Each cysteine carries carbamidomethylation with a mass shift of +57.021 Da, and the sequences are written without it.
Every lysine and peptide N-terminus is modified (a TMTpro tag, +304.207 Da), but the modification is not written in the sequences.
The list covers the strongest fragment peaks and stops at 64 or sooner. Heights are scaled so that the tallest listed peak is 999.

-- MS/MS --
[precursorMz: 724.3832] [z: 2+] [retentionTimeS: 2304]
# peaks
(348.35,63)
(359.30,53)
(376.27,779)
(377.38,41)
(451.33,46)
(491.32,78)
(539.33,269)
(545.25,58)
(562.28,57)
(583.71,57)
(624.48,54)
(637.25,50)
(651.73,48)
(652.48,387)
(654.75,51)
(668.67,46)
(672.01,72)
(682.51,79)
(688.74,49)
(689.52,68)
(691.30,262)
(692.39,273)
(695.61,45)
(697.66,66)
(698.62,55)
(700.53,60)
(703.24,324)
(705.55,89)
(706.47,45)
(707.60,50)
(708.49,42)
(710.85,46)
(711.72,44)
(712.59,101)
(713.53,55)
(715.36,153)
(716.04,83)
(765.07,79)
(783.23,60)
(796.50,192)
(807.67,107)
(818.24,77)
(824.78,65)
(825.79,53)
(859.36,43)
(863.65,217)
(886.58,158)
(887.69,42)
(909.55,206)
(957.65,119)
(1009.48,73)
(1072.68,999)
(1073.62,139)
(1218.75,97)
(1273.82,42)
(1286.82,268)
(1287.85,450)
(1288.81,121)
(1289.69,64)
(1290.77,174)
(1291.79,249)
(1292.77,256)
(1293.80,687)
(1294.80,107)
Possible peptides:
* AYLAYADNSR 0.99
Modifications: only the fixed ones | Molecular formula: C58[13C]7H99N15[15N]2O20 | Cleavages seen: 6 of 9 | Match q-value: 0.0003 | Source protein: Serine/threonine-protein kinase ATR (ATR, Q13535) | Location: 1403-1412 | Order taken from the database: A1-Y2, A4-Y5, N8-S9
Peak identities: a1 (348.35) | y3-NH3 (359.30) | y3 (376.27) | y3 isotope (377.38) | y4 (491.32) | b2 (539.33) | y5-NH3 (545.25) | y5 (562.28) | a3 (624.48) | b3 (652.48) | a4 (695.61) | b4-H2O (705.55) | precursor-H2O++ (715.36) | y7 (796.50) | b5 (886.58) | b5 isotope (887.69) | y8 (909.55) | b6 (957.65) | y9 or b7 (1072.68) | b9 (1273.82)

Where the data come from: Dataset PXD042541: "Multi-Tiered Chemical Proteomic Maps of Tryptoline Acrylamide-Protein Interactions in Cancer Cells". Species sampled: Homo sapiens. The study maps protein targets of stereochemically defined, alkyne-tagged tryptoline acrylamide electrophiles (stereoprobes) in human cancer cells. It combines protein-directed and cysteine-directed activity-based protein profiling of compound-treated cells. Each run appears to combine several compound treatments in one multiplexed sample. Sample conditions: strain: Ramos; material: cells. Proteolysis was carried out with trypsin. Fragmentation = CID. Fragments were measured at unit resolution, so match them within 0.5 m/z.